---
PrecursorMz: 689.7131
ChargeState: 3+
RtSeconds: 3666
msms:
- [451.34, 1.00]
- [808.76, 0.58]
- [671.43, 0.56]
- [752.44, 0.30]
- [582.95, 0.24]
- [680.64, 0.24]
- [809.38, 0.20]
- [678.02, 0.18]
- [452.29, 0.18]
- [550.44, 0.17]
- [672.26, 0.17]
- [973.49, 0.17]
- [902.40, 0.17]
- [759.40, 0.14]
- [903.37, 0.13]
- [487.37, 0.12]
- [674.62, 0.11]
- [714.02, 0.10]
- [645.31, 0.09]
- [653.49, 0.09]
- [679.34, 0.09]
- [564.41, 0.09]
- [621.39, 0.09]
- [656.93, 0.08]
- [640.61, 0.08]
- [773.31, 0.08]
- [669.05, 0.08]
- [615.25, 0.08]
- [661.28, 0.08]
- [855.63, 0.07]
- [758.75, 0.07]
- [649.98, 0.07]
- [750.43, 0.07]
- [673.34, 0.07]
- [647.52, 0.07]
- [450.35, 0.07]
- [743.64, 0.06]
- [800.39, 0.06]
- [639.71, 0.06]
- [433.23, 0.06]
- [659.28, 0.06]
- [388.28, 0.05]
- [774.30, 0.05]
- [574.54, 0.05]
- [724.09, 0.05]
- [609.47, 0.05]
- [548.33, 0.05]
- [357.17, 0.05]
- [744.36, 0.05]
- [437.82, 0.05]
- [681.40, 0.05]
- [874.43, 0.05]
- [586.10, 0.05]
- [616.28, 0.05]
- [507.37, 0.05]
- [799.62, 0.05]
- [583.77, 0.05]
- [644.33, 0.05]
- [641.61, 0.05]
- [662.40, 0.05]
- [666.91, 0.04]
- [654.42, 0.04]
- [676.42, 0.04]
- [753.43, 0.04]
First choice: (tmtpro)-QAQELVDENDGLK(tmtpro) (almost certain)
Modified residues: a TMTpro tag on the N-terminus and a TMTpro tag on K13 | Monoisotopic mass: 2066.1141 Da | Precursor mass error: +1.6 ppm | Intensity explained: 34% | Bonds covered: 5 of 12 | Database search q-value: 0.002 | Protein's organism: Homo sapiens | Stretches of unproven order: Q1-L5, D7-D10
Peak labels:
- y1, 451.34
- b12(2+), 808.76
- b11(2+), 752.44
- y1 M+1, 452.29
- b6, 973.49
- b6(2+) or b2-NH3, 487.37
- y2, 564.41
- y3, 621.39
- b5, 874.43

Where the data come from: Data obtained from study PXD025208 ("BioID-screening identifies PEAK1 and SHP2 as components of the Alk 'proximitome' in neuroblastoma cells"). Taxon: Homo sapiens. Sample conditions: strain: neuroblastoma cell line expressing inducible ALK-BirA*; material: cells; extract: streptavidin pull-down of biotinylated proteins. Protein digestion was performed with trypsin. Fragment spectra were generated by CID and measured on Orbitrap Fusion Lumos. Expect fragment mass errors of up to 0.5 m/z.